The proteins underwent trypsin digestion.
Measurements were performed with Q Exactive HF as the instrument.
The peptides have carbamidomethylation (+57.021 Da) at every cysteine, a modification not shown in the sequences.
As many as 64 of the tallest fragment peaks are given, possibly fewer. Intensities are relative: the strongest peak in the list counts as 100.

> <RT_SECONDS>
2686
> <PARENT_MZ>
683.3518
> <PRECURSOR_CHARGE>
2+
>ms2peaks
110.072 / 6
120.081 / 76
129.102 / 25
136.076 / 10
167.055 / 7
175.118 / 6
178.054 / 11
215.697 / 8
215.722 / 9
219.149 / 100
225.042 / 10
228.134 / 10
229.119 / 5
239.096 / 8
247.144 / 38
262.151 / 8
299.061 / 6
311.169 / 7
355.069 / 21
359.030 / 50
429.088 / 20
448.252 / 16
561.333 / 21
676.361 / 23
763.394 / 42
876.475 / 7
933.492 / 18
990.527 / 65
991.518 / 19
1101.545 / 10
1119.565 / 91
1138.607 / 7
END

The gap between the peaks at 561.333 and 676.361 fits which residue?
That is a gap of 115.028, so it matches aspartate (D) (residue mass 115.027).

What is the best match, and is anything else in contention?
{"FVEGGLSDLSVSR": "very strong"}

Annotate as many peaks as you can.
[(120.08, "immonium F"), (175.12, "y1"), (219.15, "a2"), (228.13, "internal GGL"), (229.12, "internal VE"), (247.14, "b2"), (262.15, "y2"), (448.25, "y4"), (561.33, "y5"), (676.36, "y6"), (763.39, "y7"), (876.48, "y8"), (933.49, "y9"), (990.53, "y10"), (1101.55, "y11-H2O"), (1119.57, "y11")]

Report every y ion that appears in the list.
y1, y2, y4, y5, y6, y7, y8, y9, y10 and y11.

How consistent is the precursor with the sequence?
Using the theoretical m/z of 683.3541, one obtains an error of -3.3 ppm.

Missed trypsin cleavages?
Count: 0.